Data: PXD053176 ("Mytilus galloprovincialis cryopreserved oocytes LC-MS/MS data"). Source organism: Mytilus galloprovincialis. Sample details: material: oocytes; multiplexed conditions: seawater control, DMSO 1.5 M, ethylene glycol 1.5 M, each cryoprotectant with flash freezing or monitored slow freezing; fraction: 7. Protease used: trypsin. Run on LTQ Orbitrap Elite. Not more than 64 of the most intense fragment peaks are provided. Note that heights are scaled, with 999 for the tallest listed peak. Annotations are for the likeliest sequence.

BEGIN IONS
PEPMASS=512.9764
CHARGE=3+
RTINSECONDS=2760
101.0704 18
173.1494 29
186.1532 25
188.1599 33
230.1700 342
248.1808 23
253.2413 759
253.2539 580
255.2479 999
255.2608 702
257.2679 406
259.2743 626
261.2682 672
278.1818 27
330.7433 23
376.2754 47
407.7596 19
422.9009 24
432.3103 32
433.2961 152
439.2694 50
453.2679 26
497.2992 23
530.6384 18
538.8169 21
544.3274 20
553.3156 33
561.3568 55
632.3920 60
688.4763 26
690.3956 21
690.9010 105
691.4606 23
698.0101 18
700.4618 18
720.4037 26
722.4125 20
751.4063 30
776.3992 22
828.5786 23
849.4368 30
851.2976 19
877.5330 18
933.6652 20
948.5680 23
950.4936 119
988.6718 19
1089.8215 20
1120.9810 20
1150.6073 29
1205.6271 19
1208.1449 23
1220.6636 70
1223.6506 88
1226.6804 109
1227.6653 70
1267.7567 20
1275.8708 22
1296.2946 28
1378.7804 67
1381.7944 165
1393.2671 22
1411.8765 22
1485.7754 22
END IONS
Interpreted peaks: 101.07 [imm(Q)], 230.17 [intact tag], 376.28 [y1], 433.30 [y2], 453.27 [b4++], 544.33 [y3-NH3], 561.36 [y3], 632.39 [y4], 688.48 [b2], 849.44 [y6], 950.49 [y7]
Peptide candidates:
#1 (+229.16)-K(+229.16)TGC(+57.02)AQGK(+229.16), probability 0.90
Chemical formula: C57[13C]12H120N15[15N]3O18S | Calculated mass: 1535.9062 Da | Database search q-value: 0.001 | Observed mass: 1535.907 Da